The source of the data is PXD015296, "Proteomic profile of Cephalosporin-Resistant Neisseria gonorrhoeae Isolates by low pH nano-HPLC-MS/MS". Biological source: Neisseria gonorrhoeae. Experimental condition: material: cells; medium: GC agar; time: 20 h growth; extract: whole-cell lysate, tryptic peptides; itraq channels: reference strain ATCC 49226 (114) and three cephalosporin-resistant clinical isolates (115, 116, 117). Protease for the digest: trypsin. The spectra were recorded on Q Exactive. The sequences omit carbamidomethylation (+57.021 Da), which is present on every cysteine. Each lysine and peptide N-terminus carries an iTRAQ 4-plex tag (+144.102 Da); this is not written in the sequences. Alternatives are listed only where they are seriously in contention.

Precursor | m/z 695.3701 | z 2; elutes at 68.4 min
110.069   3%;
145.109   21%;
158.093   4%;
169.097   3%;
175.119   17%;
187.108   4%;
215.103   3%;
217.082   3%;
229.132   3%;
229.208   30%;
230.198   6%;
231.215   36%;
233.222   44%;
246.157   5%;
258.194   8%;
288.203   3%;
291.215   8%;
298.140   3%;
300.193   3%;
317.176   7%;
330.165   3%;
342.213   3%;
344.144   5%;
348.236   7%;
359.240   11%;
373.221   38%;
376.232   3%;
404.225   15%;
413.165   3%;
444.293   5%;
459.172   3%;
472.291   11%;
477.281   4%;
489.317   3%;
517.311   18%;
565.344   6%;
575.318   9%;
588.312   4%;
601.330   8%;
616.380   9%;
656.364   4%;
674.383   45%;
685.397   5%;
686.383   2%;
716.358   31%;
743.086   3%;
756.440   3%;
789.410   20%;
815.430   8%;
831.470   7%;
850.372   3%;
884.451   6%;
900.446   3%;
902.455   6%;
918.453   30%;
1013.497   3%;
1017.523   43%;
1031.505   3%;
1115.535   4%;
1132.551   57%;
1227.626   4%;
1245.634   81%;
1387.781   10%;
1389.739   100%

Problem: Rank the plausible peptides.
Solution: LDVEDVSELAR
Probability correct: 0.99

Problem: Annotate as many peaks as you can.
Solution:
precursor	1389.739
y10	1132.551
y6	674.383
y9	1017.523
b2	373.221
b5	716.358
y8	918.453
whole tag	145.109
y7	789.410
y1	175.119
y3	359.240
b3	472.291
y5	575.318
b6	815.430
b4	601.330
b1	258.194
a1	230.198
b7-H2O	884.451
b7	902.455
int DVE	344.144
y2	246.157
a3	444.293
int VS	187.108
y1-NH3	158.093
b8-H2O	1013.497
y2-NH3	229.132
int VS-H2O	169.097
int SE	217.082
int DVED	459.172
int SEL	330.165
int DV	215.103
y8-H2O	900.446
y3-NH3	342.213
b8	1031.505

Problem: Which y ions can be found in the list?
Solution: y1, y2, y3, y5, y6, y7, y8, y9 and y10.